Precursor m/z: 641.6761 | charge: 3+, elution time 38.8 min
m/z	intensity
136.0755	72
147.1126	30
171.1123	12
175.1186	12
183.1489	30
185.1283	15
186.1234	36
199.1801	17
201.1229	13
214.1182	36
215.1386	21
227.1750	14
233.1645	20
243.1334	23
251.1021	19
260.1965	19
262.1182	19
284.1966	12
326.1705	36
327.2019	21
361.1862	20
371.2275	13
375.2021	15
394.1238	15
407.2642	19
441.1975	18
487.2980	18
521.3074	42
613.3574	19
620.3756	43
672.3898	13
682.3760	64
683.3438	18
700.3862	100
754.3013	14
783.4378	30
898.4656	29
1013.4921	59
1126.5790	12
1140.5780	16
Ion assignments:
* 147.1126 = y1 +K
* 260.1965 = y2 +I
* 407.2642 = y3 +F
* 521.3074 = y4 +N
* 620.3756 = y5 +V
* 783.4378 = y6 +Y
* 898.4656 = y7 +D
* 1013.4921 = y8 +D
* 1126.5790 = y9 +L
* 371.2275 = b3 +KIE
* 613.3574 = b5 +IE
* 700.3862 = b6 +S
* 1140.5780 = b10
* 682.3760 = b6-H2O
* 672.3898 = a6
* 186.1234 = VN-CO internal
* 214.1182 = VN internal
* 215.1386 = IE-CO internal
* 243.1334 = IE internal
* 262.1182 = NF internal
* 326.1705 = PLD internal
* 361.1862 = VNF internal
* 375.2021 = NFI internal
* 394.1238 = DDY internal
* 441.1975 = PLDD internal
* 136.0755 = Imm-Y
Best candidate: KIEIESPLDDYVNFIK (99%)
Formula: C89H139N19O28; Error: +1.4 ppm; Cleavages seen: 12 of 15; Protein: Phosphoglucosamine mutase (glmM, A3DEL6); Organism: Acetivibrio thermocellus

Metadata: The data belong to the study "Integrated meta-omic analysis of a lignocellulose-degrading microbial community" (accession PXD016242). For digestion, trypsin was used. Recorded with HCD fragmentation (instrument: Q Exactive).